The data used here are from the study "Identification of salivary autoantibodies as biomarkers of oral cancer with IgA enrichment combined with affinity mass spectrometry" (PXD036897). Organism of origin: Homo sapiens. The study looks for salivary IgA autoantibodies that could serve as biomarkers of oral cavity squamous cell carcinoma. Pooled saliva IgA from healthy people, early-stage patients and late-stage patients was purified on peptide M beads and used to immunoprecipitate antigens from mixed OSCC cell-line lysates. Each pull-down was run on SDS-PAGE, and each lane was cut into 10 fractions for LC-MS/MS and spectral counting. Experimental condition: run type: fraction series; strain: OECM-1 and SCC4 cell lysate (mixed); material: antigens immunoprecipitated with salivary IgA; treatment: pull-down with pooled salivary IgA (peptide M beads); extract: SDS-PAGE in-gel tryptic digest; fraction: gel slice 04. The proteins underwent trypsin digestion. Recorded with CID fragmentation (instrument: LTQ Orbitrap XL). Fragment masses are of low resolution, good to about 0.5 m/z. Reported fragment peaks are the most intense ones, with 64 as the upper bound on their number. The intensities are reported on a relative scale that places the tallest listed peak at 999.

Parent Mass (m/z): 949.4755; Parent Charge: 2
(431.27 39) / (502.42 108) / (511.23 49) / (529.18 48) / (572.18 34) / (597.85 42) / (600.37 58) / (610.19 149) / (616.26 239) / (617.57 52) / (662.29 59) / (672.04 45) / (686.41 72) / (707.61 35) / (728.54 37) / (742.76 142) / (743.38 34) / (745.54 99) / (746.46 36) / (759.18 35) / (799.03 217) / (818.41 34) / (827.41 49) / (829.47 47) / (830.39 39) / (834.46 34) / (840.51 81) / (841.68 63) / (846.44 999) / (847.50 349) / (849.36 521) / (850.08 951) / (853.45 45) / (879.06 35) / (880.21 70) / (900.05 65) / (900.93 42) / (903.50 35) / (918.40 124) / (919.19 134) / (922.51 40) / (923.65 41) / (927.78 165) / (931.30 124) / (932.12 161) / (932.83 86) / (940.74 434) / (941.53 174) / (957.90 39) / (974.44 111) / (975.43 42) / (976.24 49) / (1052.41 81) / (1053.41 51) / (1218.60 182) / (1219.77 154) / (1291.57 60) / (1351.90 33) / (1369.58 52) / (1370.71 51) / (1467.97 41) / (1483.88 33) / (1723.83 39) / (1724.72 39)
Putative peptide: TVTINC(+47.98)PFKTENAQKR
Confidence: 0.90
Precursor mass error: +0.0 ppm; Matched intensity: 58%; Backbone bonds with an ion: 12 of 15; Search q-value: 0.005; Order not fixed by the main ion series: T1-V2, P7-F8, Q14-K15
Annotated peaks: y3 431.27; y4 502.42; y5 616.26; y6 745.54; y7 846.44; y8 974.44; y10 1218.60; y10++ 610.19; y11 1369.58; y12++ 742.76; y13++ 799.03; y14++ 849.36; b5 529.18; b9 1052.41; b15 1723.83; y14-H2O++ 840.51; b5-H2O 511.23; b6-H2O 662.29; b7-H2O 759.18; p-H2O++ 940.74; y6 13C 746.46; y7 13C 847.50; y8 13C 975.43; b9 13C 1053.41; y10 13C 1219.77; y11 13C 1370.71; b15 13C 1724.72